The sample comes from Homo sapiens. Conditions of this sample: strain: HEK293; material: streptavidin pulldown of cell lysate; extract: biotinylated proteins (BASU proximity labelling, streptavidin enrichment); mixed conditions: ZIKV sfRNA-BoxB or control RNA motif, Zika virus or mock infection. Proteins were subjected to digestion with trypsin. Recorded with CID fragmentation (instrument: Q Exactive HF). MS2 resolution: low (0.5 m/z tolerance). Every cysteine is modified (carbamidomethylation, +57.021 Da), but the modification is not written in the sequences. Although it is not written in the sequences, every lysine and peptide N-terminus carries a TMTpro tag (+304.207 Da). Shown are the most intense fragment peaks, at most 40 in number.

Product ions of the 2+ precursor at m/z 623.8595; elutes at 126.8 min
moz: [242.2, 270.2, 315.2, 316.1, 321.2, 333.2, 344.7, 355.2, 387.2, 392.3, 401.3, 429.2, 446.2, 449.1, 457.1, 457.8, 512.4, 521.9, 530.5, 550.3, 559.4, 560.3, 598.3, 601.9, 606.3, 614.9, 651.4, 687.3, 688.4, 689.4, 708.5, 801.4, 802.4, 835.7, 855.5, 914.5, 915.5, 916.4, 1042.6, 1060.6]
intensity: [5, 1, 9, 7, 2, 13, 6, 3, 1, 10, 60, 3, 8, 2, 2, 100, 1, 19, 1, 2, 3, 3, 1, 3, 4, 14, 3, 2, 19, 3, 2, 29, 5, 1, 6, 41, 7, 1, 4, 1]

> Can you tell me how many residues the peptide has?
8 residues.

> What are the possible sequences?
  SPAQILQW (99%)

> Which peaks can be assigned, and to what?
333.2: y2; 446.2: y3; 559.4: y4; 687.3: y5; 855.5: y7; 392.3: b1; 560.3: b3; 688.4: b4; 801.4: b5; 914.5: b6; 1042.6: b7; 315.2: y2-H2O; 429.2: y3-NH3; 614.9: precursor-H2O^2; 689.4: b4 iso1; 802.4: b5 iso1; 915.5: b6 iso1

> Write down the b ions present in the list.
b1, b3, b4, b5, b6 and b7.

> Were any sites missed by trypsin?
No.

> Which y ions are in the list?
y2, y3, y4, y5 and y7.